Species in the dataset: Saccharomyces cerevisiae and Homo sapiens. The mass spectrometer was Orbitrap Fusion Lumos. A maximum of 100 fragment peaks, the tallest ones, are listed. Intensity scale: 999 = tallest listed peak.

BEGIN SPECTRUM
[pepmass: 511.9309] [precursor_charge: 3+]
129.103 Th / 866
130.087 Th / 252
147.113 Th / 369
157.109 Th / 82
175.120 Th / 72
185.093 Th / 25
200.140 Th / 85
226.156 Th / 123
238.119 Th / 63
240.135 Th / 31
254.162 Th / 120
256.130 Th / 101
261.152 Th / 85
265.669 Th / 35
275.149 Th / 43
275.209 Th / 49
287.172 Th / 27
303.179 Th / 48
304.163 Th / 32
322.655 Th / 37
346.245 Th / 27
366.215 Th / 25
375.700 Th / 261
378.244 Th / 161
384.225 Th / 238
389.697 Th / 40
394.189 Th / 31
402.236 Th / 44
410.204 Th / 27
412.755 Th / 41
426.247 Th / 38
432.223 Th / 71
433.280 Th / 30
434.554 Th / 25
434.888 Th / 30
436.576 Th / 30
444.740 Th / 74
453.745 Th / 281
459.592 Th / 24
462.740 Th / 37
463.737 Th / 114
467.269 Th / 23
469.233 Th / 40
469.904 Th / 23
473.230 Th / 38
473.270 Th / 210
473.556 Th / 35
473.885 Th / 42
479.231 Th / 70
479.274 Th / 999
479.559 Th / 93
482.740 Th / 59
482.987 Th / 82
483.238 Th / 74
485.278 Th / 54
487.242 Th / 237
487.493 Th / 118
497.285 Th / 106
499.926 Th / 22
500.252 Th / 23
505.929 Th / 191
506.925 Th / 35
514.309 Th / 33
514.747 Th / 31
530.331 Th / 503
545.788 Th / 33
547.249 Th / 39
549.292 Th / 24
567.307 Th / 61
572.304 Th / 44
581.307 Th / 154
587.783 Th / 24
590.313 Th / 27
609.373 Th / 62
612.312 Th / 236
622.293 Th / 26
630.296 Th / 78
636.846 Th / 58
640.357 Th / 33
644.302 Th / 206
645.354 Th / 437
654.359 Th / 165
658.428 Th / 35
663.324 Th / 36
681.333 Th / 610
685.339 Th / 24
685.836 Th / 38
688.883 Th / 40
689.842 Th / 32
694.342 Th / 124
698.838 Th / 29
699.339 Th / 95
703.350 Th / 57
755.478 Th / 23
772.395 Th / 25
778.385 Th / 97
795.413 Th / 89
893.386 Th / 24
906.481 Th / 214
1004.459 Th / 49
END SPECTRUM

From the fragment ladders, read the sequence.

The uncharged mass of the precursor at m/z 511.9309 (3+) is 1532.771 Da.

y ions, from the C-terminus, starting at water plus a proton (19.018):
y1 147.113: +128.095 = K
y2 275.209: +128.096 = K
y3 346.245: +71.036 = A
y4 433.280: +87.035 = S
y5 530.331: +97.051 = P
y6 658.428: +128.097 = K
y7 755.478: +97.050 = P
From the last y ion up to MH+: 778.30 = an unassigned stretch

Start at 1.007 (a proton) and follow the b series from the N-terminus:
b2 254.162: +253.155 = a gap (could be P + R, in either order)
b4 426.247: +172.085 = a gap (could be A + T, in either order)
b5 497.285: +71.038 = A
b6 612.312: +115.027 = D
b(n) 1004.459: +392.147 = an unassigned stretch

Given the precursor mass, the b ion at 612.312 and the y ion at 755.478 break bonds that are 167.00 apart: S(+79.97)

Combined: (253.155 Da)(172.085 Da)ADS[Phospho]PKPSAKK. These steps give only the mass of each gap.

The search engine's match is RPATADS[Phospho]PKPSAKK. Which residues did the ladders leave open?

The gap of 253.155 is RP, calculated 253.154.
The gap of 172.085 is AT, calculated 172.085.
Calculated mass 1532.771 Da; observed 1532.771 Da.

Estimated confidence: 0.99
Identified fragments: y1 (147.113), y2 (275.209), y3 (346.245), y4 (433.280), y5 (530.331), y5^2+ (265.669), y6 (658.428), y7 (755.478), y7^2+ (378.244), b2 (254.162), b4 (426.247), b5 (497.285), b6 (612.312), b9 (1004.459), b12^2+ (630.296), b13^2+ (694.342), y1-18 (129.103), y1-17 (130.087), y8-98^2+ (412.755), y13-98^2+ (640.357), b7-98 (681.333), b8-98 (778.385), b8-98^2+ (389.697), b9-98 (906.481), b9-98^2+ (453.745), b11-98^2+ (545.788), b12-98^2+ (581.307), b13-98^2+ (645.354), b13-18^2+ (685.339), b13-17^2+ (685.836), precursor-98^3+ (479.274), precursor-18^3+ (505.929), internal PS (185.093), internal AK (200.140), internal PK (226.156), internal PSA-18 (238.119), internal PSA (256.130), internal SAK (287.172), internal KPSA (384.225), internal PKPSAK (609.373)